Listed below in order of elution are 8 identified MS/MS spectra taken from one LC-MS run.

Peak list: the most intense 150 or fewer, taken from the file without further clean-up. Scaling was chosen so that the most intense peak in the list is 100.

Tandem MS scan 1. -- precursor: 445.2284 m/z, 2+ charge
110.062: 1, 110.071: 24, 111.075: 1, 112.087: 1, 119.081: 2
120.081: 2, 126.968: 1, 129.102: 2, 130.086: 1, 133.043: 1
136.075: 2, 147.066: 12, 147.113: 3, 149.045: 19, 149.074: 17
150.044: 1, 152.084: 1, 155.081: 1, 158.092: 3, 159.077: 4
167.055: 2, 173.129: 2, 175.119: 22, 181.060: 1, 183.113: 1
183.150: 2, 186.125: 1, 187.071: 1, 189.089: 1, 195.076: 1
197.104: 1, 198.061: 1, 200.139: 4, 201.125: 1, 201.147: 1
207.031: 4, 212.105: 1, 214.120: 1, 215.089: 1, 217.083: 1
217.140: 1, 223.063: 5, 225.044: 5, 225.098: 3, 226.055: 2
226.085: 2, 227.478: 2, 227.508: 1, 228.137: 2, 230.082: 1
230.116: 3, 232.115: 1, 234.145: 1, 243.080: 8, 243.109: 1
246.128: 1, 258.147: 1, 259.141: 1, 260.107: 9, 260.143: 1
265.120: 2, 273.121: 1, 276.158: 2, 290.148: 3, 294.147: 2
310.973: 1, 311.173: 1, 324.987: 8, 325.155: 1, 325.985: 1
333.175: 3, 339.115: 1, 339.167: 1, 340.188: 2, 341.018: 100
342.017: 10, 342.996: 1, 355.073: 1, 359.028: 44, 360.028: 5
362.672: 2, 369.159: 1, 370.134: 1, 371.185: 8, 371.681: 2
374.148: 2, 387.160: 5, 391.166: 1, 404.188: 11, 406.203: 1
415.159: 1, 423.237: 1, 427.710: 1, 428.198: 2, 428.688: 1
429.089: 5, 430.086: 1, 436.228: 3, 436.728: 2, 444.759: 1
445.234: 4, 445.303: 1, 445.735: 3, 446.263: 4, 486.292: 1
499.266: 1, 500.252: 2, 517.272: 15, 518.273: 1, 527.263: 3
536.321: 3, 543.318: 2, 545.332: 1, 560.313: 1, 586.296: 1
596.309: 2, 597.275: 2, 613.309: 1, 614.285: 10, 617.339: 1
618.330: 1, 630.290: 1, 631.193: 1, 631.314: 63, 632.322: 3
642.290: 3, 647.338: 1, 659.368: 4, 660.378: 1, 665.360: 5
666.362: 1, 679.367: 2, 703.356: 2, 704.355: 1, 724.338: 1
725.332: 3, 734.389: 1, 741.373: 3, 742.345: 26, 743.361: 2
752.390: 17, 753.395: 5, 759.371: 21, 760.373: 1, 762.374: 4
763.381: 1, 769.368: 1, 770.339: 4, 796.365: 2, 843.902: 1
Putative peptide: HSEIFTR [secure]
Precursor error: -3.5 ppm
Explained peaks: y1 175.119, y3 423.237, y4 536.321, y5 665.360, y6 752.390, b2 225.098, b5 614.285, y1-NH3 158.092, y2-NH3 259.141, y3-NH3 406.203, y5-H2O 647.338, y6-H2O 734.389, a2 197.104, a5 586.296, precursor-H2O++ 436.228, imm H 110.071, imm R-NH3 112.087, imm F 120.081, imm H iso1 111.075, precursor-H2O++ iso1 436.728, y5 iso1 666.362, y6 iso1 753.395

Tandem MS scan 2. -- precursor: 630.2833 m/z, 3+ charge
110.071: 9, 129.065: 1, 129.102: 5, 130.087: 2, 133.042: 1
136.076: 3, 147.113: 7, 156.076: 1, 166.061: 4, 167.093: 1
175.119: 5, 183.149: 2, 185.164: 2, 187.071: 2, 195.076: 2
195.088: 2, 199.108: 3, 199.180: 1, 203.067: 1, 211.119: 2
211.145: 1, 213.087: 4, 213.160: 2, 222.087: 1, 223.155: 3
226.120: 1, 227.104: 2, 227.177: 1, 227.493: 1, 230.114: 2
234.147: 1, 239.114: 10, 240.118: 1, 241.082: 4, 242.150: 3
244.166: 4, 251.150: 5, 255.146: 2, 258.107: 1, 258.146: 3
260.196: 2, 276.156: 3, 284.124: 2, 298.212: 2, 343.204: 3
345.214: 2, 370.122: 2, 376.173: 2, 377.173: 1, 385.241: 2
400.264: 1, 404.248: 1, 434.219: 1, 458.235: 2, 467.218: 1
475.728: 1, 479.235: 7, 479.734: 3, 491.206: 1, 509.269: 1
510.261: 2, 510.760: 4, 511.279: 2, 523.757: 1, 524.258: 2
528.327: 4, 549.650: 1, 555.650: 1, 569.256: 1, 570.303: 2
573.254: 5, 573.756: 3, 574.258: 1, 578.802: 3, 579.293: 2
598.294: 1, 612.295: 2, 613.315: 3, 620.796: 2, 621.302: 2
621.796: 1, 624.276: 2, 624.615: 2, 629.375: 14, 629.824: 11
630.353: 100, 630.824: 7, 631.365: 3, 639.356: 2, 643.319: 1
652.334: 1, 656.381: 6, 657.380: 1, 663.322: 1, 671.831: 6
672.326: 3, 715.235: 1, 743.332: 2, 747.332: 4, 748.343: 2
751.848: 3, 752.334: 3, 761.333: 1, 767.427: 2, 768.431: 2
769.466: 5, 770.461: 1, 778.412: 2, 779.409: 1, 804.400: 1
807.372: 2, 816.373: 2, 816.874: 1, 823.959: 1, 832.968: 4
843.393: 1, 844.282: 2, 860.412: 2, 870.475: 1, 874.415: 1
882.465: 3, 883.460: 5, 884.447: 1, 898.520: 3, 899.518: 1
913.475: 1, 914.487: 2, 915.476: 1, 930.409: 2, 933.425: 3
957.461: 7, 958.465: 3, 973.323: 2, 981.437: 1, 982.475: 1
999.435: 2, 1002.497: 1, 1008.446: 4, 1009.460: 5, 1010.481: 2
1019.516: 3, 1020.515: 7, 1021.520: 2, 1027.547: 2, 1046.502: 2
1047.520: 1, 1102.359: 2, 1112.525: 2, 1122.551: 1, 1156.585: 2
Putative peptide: QEEC[+57.0215]GEEEELQQRPK [secure]
Precursor error: +0.6 ppm
Explained peaks: y1 147.113, y2 244.166, y3 400.264, y4 528.327, y5 656.381, y6 769.466, y6++ 385.241, y7 898.520, y8 1027.547, y9 1156.585, y9++ 578.802, y10++ 643.319, y11++ 671.831, y12++ 751.848, y13++ 816.373, b2 258.107, y1-H2O 129.102, y1-NH3 130.087, y5-NH3 639.356, y11-NH3++ 663.322, y12-NH3++ 743.332, y13-H2O++ 807.372, b2-NH3 241.082, b3-NH3 370.122, b6-H2O 715.235, b7-H2O 844.282, b8-H2O 973.323, b9-H2O 1102.359, a2 230.114, precursor-H2O+++ 624.276, imm C(cam) 133.042, precursor-H2O+++ iso1 624.615, y5 iso1 657.380, y13++ iso1 816.874, y7 iso1 899.518

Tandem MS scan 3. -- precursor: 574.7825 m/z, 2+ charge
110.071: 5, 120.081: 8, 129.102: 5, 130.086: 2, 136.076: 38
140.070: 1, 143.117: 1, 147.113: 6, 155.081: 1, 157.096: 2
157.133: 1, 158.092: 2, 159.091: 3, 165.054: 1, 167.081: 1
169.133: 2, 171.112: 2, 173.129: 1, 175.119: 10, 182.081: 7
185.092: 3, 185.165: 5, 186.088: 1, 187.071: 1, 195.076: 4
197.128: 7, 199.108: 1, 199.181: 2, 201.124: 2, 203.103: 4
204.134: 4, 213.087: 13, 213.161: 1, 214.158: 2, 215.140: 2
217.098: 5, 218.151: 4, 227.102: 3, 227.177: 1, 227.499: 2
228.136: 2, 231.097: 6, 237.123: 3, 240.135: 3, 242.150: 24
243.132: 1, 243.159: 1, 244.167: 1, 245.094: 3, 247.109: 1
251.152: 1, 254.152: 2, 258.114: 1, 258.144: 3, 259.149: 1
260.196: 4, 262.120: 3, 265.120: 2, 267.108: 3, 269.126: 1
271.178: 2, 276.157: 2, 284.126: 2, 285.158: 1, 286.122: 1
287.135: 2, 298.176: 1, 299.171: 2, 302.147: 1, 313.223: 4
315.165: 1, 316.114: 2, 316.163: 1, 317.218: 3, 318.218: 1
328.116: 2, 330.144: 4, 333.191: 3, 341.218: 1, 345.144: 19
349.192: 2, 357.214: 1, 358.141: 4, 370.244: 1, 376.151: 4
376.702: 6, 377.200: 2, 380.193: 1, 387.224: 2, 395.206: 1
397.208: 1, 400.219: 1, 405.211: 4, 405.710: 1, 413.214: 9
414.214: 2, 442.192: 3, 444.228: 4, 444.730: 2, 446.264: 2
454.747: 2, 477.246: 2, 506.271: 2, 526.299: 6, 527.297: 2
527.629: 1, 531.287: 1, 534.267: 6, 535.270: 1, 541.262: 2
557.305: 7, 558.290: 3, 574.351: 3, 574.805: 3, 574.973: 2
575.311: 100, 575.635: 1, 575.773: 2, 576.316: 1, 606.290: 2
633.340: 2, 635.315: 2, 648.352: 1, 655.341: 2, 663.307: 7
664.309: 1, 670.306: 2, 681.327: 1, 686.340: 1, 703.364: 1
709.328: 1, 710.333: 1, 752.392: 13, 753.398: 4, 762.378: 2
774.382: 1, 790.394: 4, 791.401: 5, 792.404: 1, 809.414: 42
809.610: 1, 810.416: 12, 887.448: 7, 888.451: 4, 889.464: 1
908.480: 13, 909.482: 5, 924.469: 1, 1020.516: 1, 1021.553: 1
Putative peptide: FNPSQEVEAK [probable]
Precursor error: -0.4 ppm
Explained peaks: y1 147.113, y2 218.151, y4 446.264, y6 703.364, y7 790.394, y8 887.448, y8++ 444.228, b2 262.120, y1-H2O 129.102, y1-NH3 130.086, y2-NH3 201.124, y6-NH3 686.340, b2-NH3 245.094, imm F 120.081, y8++ iso1 444.730, y8 iso1 888.451
Probable second peptide in the scan: AGLVGPELHEK/2 at m/z 575.31, with b3 242.150, y2 276.157, b4 341.218, y3 413.214, y4 526.299, y5 655.341, y6 752.392, y7 809.414, y8 908.480

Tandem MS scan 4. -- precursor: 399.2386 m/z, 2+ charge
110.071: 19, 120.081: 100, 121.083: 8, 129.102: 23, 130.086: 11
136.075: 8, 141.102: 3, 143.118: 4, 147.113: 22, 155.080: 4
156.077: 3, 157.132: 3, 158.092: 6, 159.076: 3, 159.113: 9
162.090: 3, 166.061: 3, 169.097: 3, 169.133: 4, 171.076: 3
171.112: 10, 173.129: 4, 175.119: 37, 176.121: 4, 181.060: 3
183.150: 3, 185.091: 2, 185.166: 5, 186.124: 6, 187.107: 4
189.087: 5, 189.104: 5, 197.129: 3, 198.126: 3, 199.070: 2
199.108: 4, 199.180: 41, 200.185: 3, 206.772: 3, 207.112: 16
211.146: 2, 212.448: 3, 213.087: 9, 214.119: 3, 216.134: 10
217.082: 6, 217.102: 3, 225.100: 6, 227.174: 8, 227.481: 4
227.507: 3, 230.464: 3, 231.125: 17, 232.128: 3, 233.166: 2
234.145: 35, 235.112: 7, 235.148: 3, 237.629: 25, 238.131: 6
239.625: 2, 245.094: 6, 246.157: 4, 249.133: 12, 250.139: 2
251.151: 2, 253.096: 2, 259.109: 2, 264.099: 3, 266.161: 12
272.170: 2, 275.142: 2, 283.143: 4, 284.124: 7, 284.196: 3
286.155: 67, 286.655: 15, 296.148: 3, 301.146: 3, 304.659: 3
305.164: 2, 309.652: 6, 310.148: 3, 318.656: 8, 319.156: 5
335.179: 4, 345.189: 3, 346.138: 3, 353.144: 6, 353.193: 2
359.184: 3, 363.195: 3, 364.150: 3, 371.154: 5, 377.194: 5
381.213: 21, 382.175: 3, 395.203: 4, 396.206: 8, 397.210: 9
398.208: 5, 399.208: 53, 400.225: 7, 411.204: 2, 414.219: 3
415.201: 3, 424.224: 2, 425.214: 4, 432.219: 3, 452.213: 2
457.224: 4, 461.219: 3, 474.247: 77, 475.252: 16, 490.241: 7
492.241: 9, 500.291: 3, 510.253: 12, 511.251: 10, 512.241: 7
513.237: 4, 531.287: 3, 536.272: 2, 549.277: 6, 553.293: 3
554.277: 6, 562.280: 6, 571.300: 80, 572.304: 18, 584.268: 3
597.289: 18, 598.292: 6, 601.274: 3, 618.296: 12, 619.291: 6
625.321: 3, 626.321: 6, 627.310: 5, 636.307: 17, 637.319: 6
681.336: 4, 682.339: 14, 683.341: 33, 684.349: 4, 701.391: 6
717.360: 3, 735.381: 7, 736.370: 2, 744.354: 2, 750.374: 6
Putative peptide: LLPPMAR [probable]
Precursor error: -0.4 ppm
Explained peaks: y1 175.119, y2 246.157, y3 377.194, y4 474.247, y4++ 237.629, y5 571.300, y5++ 286.155, b2 227.174, y1-NH3 158.092, y3-H2O 359.184, y4-NH3 457.224, y5-NH3 554.277, a2 199.180, y1 iso1 176.121, a2 iso1 200.185, y4++ iso1 238.131, y5++ iso1 286.655, y4 iso1 475.252, y5 iso1 572.304

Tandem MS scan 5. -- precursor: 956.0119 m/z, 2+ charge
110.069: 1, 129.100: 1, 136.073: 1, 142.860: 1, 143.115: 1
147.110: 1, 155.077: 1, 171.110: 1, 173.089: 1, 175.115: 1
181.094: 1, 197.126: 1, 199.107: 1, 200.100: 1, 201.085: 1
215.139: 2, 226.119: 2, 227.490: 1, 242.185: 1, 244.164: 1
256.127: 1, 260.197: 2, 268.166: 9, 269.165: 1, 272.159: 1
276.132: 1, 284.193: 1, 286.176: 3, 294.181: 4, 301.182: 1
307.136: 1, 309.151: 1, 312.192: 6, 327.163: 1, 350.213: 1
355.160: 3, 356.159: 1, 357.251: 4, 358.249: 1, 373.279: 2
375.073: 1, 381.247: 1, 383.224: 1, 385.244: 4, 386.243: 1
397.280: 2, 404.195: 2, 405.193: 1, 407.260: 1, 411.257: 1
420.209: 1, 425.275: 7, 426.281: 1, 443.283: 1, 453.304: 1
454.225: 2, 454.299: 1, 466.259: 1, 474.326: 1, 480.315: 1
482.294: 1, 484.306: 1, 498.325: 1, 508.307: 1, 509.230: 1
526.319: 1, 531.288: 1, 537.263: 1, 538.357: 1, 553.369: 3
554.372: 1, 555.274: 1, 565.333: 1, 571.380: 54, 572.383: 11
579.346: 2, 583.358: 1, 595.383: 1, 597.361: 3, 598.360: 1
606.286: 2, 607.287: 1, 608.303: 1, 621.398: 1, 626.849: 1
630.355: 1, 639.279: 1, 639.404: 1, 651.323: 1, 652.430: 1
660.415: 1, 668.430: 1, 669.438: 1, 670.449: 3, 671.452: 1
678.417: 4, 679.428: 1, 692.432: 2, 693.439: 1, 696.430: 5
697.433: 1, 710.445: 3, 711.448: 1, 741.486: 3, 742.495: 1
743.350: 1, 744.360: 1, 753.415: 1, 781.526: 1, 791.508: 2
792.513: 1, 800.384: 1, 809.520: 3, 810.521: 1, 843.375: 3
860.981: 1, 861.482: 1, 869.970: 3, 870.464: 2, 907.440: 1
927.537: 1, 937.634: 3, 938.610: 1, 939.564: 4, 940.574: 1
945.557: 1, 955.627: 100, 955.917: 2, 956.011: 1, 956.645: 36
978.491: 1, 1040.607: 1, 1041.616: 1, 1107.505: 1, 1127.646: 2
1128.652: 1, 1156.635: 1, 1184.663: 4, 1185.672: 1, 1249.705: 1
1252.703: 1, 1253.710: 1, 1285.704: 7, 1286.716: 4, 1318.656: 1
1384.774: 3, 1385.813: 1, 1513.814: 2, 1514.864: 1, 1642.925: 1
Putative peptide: ATPGAEVTGSTPLVVEQVR [probable]
Precursor error: -0.9 ppm
Explained peaks: y4 531.288, y5 630.355, y8 939.564, y9 1040.607, y10 1127.646, y11 1184.663, y12 1285.704, y13 1384.774, y14 1513.814, y17++ 869.970, b2 173.089, b4 327.163, b4-H2O 309.151, b6-H2O 509.230, b7-H2O 608.303, precursor++ 956.011, y17++ iso1 870.464, y8 iso1 940.574, y9 iso1 1041.616, y10 iso1 1128.652, y11 iso1 1185.672, y12 iso1 1286.716

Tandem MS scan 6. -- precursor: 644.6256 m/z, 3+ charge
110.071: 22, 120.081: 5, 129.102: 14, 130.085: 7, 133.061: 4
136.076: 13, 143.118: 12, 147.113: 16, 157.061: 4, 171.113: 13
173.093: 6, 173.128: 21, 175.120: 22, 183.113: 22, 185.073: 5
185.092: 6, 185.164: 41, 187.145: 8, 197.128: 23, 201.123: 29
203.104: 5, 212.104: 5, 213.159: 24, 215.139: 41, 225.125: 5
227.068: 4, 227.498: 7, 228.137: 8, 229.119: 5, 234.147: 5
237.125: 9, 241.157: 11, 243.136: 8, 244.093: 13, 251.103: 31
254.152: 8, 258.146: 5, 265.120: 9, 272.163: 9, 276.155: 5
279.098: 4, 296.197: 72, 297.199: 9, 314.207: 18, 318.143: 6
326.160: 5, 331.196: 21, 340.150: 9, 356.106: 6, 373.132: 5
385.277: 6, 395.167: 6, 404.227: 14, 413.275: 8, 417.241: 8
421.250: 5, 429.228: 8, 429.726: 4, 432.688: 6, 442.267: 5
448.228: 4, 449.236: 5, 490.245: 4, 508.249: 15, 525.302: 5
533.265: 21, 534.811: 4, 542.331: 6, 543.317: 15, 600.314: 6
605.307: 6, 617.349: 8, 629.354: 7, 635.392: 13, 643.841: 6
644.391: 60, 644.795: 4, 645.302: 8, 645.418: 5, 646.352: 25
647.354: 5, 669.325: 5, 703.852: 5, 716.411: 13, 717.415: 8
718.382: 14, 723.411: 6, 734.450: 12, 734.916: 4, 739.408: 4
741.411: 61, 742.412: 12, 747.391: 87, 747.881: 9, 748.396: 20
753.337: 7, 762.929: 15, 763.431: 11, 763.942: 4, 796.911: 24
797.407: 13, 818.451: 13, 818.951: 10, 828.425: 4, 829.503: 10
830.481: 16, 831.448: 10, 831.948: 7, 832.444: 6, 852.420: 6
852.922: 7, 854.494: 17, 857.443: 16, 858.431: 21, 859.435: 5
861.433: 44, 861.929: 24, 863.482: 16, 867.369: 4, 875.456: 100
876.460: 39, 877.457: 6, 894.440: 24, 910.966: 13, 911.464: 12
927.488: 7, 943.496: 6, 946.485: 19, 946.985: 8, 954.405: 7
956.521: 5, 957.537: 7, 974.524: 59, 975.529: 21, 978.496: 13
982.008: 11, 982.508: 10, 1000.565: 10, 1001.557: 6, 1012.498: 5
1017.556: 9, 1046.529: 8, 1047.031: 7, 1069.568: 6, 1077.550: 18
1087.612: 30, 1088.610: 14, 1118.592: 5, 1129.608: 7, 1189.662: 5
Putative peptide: EAHGLPIMESNC[+57.0215]FDPSK [probable]
Precursor error: -0.2 ppm
Explained peaks: y1 147.113, y2 234.147, y3 331.196, y6 753.337, y7 867.369, y8 954.405, b4 395.167, b5 508.249, b6 605.307, b7 718.382, b10++ 533.265, y1-H2O 129.102, y1-NH3 130.085, b5-H2O 490.245, a2 173.093, imm H 110.071, imm F 120.081

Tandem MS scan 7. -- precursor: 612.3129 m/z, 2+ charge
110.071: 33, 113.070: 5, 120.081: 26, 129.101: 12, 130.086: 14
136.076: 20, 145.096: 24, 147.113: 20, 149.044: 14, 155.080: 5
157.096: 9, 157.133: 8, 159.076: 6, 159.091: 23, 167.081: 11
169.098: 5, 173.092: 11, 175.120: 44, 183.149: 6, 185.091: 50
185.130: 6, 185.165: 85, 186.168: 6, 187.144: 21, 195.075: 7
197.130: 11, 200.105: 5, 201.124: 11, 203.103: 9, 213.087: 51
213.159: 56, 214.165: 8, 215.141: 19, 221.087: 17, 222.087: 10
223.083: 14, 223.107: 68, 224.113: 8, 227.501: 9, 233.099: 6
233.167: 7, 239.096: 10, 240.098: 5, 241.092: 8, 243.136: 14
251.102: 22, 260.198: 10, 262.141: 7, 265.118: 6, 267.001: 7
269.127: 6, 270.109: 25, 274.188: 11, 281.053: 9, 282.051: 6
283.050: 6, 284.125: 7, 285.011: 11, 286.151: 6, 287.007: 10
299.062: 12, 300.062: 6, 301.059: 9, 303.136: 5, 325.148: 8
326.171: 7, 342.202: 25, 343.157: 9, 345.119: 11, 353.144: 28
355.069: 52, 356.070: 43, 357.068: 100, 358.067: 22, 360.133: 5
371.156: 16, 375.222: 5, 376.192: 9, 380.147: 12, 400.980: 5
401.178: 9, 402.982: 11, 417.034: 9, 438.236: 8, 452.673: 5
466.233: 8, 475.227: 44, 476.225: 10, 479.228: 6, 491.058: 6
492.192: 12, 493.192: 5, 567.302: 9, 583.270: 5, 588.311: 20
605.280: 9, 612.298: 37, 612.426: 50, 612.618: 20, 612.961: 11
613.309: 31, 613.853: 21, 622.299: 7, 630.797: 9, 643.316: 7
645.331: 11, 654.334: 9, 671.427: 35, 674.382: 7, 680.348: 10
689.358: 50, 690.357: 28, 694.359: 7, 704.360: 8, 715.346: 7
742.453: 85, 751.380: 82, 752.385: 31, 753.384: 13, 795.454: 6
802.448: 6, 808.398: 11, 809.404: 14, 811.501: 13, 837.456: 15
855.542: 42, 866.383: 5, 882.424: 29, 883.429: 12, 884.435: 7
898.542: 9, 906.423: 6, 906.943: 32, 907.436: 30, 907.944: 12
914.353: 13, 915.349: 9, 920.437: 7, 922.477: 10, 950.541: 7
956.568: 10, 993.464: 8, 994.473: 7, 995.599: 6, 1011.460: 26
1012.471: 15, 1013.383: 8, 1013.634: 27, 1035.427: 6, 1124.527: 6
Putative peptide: VLEMPSC[+57.0215]FLK [secure]
Precursor error: +1.8 ppm
Explained peaks: y1 147.113, y2 260.198, y4 567.302, y5 654.334, y6 751.380, y6++ 376.192, y7 882.424, y8 1011.460, b2 213.159, b3 342.202, y1-H2O 129.101, y1-NH3 130.086, y8-H2O 993.464, a2 185.165, int. PSC[+57.0215]F 492.192, int. PSC[+57.0215]FL 605.280, imm F 120.081, a2 iso1 186.168, b2 iso1 214.165, int. PSC[+57.0215]F iso1 493.192, y6 iso1 752.385, y6 iso2 753.384, y7 iso1 883.429, y7 iso2 884.435, y8-H2O iso1 994.473, y8 iso1 1012.471

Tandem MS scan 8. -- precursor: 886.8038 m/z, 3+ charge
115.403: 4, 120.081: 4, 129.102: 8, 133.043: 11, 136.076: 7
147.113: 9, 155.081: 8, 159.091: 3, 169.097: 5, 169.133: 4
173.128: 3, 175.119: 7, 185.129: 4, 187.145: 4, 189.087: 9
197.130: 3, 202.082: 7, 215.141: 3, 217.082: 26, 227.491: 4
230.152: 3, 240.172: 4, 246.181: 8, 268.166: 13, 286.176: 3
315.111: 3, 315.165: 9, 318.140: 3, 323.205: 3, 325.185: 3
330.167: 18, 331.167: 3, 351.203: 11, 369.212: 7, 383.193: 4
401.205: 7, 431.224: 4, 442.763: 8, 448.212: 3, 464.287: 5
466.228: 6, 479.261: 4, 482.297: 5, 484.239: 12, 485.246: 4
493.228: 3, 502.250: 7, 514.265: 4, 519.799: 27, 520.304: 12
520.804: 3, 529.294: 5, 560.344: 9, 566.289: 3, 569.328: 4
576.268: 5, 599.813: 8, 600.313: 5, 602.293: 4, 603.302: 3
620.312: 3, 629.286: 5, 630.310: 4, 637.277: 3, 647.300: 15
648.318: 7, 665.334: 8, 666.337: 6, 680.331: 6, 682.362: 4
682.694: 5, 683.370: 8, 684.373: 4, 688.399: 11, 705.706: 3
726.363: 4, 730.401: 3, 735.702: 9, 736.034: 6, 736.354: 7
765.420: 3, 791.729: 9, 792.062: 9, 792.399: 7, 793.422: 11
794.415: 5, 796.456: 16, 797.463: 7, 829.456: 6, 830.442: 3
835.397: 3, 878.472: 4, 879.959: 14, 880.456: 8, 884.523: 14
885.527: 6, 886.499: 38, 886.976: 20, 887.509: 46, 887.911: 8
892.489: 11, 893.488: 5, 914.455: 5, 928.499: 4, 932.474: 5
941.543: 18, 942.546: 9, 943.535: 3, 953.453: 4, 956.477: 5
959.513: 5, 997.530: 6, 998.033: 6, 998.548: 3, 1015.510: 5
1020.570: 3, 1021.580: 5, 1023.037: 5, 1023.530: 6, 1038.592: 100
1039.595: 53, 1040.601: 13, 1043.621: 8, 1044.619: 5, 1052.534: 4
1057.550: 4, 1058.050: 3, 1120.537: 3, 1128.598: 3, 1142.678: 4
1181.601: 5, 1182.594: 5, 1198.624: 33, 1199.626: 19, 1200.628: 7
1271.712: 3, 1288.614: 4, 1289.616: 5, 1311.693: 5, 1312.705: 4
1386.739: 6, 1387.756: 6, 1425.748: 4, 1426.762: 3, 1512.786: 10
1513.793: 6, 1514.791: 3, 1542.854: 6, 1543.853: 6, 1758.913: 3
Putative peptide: SELATYPGITISNIC[+57.0215]PGPVQSNIVK [secure]
Precursor error: +6.1 ppm
Explained peaks: y1 147.113, y2 246.181, y5 560.344, y6 688.399, y8 884.523, y8++ 442.763, y9 941.543, y10 1038.592, y10++ 519.799, y11 1198.624, y11++ 599.813, y12 1311.693, y13 1425.748, y14 1512.786, y19++ 997.530, b2 217.082, b3 330.167, b4 401.205, b5 502.250, b9 932.474, y1-H2O 129.102, y11-NH3 1181.601, b4-H2O 383.193, b5-H2O 484.239, b6-H2O 647.300, b9-H2O 914.455, b10-H2O 1015.510, b11-H2O 1128.598, a2 189.087, int. PG 155.081, int. PV-CO 169.133, int. LA 185.129, int. IT-CO 187.145, int. PV 197.130, int. SN 202.082, int. IT 215.141, int. PGI 268.166, int. LAT 286.176, int. C[+57.0215]PG 315.111, int. ISN 315.165, int. PVQ 325.185, int. PGPV 351.203, int. PGIT 369.212, int. PGPVQ 479.261, int. PGITI 482.297, int. PGPVQS 566.289, int. PGITIS 569.328, imm C(cam) 133.043, imm Y 136.076, b5-H2O iso1 485.246, y10++ iso1 520.304, y10++ iso2 520.804, y11++ iso1 600.313, y8 iso1 885.527, y9 iso1 942.546, y19++ iso1 998.033, y10 iso1 1039.595, y10 iso2 1040.601, y11 iso1 1199.626, y11 iso2 1200.628, y12 iso1 1312.705, y13 iso1 1426.762, y14 iso1 1513.793, y14 iso2 1514.791

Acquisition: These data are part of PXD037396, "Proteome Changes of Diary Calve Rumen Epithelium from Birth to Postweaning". Taxonomy: Bos taurus. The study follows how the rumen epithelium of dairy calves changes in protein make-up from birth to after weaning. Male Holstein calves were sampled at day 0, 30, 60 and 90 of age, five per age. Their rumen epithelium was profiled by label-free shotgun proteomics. The sample: strain: Holstein; material: rumen epithelium. Digestion of the proteins employed trypsin. Instrument = Q Exactive HF; fragmentation = HCD.